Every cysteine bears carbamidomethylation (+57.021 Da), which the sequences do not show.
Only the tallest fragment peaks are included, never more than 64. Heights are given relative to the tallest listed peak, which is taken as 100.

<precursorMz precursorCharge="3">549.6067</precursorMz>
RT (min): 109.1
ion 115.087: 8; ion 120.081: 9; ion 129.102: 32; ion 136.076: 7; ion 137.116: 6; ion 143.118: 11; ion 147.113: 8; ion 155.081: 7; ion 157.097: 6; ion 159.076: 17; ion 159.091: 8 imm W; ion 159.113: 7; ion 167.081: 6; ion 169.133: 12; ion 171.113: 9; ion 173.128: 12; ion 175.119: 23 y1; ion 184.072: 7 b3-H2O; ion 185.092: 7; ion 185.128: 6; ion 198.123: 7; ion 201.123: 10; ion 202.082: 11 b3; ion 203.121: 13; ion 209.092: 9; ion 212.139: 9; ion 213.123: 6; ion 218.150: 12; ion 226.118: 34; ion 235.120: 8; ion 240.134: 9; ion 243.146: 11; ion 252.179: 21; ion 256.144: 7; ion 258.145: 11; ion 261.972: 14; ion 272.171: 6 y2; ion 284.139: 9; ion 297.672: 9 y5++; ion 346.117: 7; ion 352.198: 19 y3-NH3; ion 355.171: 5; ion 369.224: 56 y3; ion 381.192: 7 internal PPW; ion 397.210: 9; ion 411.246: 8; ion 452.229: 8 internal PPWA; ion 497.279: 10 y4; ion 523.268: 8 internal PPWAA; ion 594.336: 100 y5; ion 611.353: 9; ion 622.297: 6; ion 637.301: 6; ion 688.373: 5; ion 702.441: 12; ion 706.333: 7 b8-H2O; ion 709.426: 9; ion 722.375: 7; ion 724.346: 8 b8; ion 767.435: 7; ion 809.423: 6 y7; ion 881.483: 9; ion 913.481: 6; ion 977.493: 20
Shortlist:
1. GGSPPWAANSQPQPPR	99%
Chemical formula: C72H107N23O22 | Bond coverage: 8 of 15 | Residues the ladder does not order: G1-S3, P4-A8, S10-Q11

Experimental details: Sample organism: Homo sapiens. Experimental condition: material: eutopic endometrial stromal cells; method: SILAC spike-in standard, Q Exactive LC-MS/MS. The protease here was trypsin. The fragmentation method was HCD.